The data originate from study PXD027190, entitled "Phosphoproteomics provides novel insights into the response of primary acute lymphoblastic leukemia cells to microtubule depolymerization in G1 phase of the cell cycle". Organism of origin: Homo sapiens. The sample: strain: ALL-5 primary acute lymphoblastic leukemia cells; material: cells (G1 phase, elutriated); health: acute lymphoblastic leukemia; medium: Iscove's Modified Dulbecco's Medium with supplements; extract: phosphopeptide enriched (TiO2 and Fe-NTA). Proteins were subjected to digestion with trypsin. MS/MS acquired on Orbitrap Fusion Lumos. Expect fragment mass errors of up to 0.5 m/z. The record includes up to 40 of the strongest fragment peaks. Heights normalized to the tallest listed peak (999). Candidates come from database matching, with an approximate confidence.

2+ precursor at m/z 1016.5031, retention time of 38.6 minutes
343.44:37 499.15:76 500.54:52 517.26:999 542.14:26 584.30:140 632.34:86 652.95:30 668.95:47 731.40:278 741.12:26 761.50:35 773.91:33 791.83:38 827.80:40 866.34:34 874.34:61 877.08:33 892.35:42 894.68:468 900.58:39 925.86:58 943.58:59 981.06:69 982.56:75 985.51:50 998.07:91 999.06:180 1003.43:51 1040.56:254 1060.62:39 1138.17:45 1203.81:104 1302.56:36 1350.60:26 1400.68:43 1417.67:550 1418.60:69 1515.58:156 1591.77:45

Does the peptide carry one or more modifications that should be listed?
Yes, as follows: a TMT 6/10/11-plex tag on the N-terminus and phosphorylation on S7.

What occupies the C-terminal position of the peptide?
Arginine (R).

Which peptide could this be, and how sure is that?
[TMT6plex]-LLQFYPS[Phospho]LEDPASSR
Match confidence: 99%

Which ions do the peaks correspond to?
mz,ion
517.26,y5
632.34,y6
874.34,y8
584.30,b3
731.40,b4
894.68,b5
1400.68,b9
1515.58,b10
499.15,y5-H2O
1040.56,y10-H3PO4
1350.60,y12-H3PO4
1591.77,y14-H3PO4
1060.62,b7-H3PO4
1302.56,b9-H3PO4
1417.67,b10-H3PO4
866.34,a5
1418.60,b10-H3PO4 13C

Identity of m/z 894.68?
The peak at m/z 894.68 is b5: the first 5 residues (LLQFY), charge 1+.

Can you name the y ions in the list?
y5, y6 and y8.

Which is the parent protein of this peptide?
Linker for activation of T-cells family member 2 (LAT2, Q9GZY6), residues 80 to 94.

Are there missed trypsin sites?
None were missed.